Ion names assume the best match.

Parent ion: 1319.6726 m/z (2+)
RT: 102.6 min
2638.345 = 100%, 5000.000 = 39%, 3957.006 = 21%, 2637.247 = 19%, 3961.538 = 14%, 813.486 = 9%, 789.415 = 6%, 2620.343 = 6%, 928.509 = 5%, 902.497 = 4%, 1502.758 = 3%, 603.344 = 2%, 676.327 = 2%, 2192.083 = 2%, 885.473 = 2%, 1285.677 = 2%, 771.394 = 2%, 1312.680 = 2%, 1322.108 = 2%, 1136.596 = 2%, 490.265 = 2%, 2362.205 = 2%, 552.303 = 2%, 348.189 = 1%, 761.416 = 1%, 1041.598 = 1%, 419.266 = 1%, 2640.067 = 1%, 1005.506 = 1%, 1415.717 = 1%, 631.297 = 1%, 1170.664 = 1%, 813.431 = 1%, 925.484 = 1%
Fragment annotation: 348.19 (b(3)); 490.27 (y(4)); 603.34 (y(5)); 676.33 (b(6)); 761.42 (a(7)); 771.39 (b(7)-H2O); 789.42 (b(7)); 813.49 (y(7)); 885.47 (b(8)-NH3); 902.50 (b(8)); 925.48 (y(16)²⁺); 928.51 (y(8)); 1041.60 (y(9)); 1136.60 (b(10)); 1415.72 (y(12)); 1502.76 (y(13)); 2192.08 (y(19)); 2362.21 (y(21)); 2638.35 (parent)
Best match: YLAVNDIISFSMDQLDPLLDSLR
Estimated confidence: 50%
Other contenders: YLAVNDIISFSMDQLDPLLDSIR (prob. 50%)
These differ only by I and L, which have the same mass.

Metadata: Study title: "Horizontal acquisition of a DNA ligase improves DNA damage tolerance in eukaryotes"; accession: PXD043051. Source species: Adineta vaga. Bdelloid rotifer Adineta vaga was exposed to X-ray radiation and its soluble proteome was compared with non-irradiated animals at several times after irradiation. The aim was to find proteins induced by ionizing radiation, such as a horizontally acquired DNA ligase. Experimental condition: material: whole animal soluble protein extract. Proteins were subjected to digestion with trypsin. Instrument used: timsTOF Pro.